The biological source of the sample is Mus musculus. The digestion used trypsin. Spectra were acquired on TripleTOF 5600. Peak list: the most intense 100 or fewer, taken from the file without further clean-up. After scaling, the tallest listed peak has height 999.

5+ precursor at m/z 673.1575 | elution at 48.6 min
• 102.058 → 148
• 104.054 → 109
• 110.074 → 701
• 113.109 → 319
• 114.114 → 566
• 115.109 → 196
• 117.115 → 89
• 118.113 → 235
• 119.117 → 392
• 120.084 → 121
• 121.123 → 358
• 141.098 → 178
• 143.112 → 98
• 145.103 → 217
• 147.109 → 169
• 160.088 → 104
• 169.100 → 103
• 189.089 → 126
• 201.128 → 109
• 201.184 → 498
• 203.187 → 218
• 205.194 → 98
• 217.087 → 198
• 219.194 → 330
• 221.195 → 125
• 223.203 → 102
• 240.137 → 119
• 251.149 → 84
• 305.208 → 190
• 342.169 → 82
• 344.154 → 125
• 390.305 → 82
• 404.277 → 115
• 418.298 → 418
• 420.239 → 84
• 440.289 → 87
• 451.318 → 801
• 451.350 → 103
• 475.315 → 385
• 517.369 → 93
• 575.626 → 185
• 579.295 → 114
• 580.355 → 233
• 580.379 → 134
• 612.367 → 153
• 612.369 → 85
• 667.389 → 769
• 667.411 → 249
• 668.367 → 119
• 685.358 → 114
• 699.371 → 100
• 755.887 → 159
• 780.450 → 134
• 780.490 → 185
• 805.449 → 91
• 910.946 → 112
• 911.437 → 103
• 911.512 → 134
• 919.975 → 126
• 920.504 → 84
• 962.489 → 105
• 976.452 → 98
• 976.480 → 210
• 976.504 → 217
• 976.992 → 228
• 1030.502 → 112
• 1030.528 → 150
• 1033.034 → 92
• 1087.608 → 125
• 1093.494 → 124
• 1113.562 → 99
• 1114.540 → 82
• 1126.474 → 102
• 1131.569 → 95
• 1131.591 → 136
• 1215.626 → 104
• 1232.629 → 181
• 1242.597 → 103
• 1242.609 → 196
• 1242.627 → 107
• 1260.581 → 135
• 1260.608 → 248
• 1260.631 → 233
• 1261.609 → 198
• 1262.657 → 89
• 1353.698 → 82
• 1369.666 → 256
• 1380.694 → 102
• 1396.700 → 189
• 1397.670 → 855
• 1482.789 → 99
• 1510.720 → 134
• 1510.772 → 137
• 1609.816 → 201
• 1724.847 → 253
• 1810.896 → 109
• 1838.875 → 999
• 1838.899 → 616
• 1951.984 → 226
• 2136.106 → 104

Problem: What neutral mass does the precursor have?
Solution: Evaluating 5 × (m/z − 1.00728) gives 3360.751 Da.

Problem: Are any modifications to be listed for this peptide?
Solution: Yes. What should be reported: an iTRAQ 8-plex tag on the N-terminus and an iTRAQ 8-plex tag on K25.

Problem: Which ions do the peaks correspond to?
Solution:
* 451.318 = y1
* 580.355 = y2
* 667.389 = y3
* 780.490 = y4
* 911.512 = y5
* 418.298 = b1
* 475.315 = b2
* 612.369 = b3
* 1030.528 = b7
* 1131.569 = b8
* 1260.608 = b9
* 1397.670 = b10
* 1510.772 = b11
* 755.887 = b11^2
* 1609.816 = b12
* 1724.847 = b13
* 575.626 = b13^3
* 1838.899 = b14
* 1951.984 = b15
* 976.504 = b15^2
* 1033.034 = b16^2
* 2136.106 = b17
* 1113.562 = b8-H2O
* 1242.609 = b9-H2O
* 910.946 = b14-H2O^2
* 390.305 = a1
* 1232.629 = a9
* 1810.896 = a14
* 251.149 = internal HI
* 104.054 = imm. M
* 110.074 = imm. H
* 113.109 = tag reporter
* 114.114 = tag reporter
* 115.109 = tag reporter
* 117.115 = tag reporter
* 118.113 = tag reporter
* 119.117 = tag reporter
* 1261.609 = b9 iso1

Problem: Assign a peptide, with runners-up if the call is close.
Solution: [iTRAQ8plex]-IGHTGMETEHIVDNILAVSEMLSEK[iTRAQ8plex]
How sure: 0.99
Not ruled out: -

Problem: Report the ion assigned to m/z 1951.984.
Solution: Ion: b15. m/z: 1951.984. Corresponds to the first 15 residues (IGHTGMETEHIVDNI), charge 1+.

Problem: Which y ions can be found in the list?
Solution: y1, y2, y3, y4 and y5.

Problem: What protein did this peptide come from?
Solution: Ribosomal L1 domain-containing protein 1 (Rsl1d1, Q8BVY0), residues 215 to 239.

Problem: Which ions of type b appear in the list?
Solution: b1, b2, b3, b7, b8, b9, b10, b11, b12, b13, b14, b15, b16 and b17.